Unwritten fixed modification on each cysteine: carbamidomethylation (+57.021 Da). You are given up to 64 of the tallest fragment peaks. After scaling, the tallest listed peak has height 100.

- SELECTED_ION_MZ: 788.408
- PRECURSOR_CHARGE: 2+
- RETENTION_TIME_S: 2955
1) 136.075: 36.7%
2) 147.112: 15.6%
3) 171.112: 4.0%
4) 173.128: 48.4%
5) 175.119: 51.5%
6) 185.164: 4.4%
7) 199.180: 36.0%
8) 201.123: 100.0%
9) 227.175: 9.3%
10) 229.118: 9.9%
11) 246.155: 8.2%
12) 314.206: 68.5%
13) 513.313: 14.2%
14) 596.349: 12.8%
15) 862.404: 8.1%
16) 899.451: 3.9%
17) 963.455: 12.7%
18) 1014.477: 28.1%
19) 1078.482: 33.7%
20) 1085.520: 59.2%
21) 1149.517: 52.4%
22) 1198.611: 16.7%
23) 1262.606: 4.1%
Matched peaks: 175.119 is y1, 246.155 is y2, 513.313 is y5, 862.404 is y8, 963.455 is y9, 1078.482 is y10, 1149.517 is y11, 1262.606 is y12, 201.123 is b2, 314.206 is b3, 596.349 is y6-CH4SO, 899.451 is y9-CH4SO, 1014.477 is y10-CH4SO, 1085.520 is y11-CH4SO, 1198.611 is y12-CH4SO, 173.128 is a2, 171.112 is int. VA, 199.180 is int. LI-CO, 227.175 is int. LI
Sequence: TVLIAN(deam)TSN(deam)M(ox)PVAAR - 99%
Modified residues: deamidation on N6, deamidation on N9 and oxidation on M10; Calculated mass: 1574.7974 Da; Matched intensity: 90%; Bond coverage: 9 of 14; Stretches of unproven order: T1-V2, S8-M10, P11-A13

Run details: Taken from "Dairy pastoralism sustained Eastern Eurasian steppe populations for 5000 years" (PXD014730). Ancient dental calculus from individuals at archaeological sites in the Eastern Eurasian steppe was analysed by shotgun proteomics to detect dietary milk proteins. The aim was to date the onset of ruminant and horse dairying across about 5000 years. Digestion enzyme: trypsin. What were the spectra measured on? Q Exactive.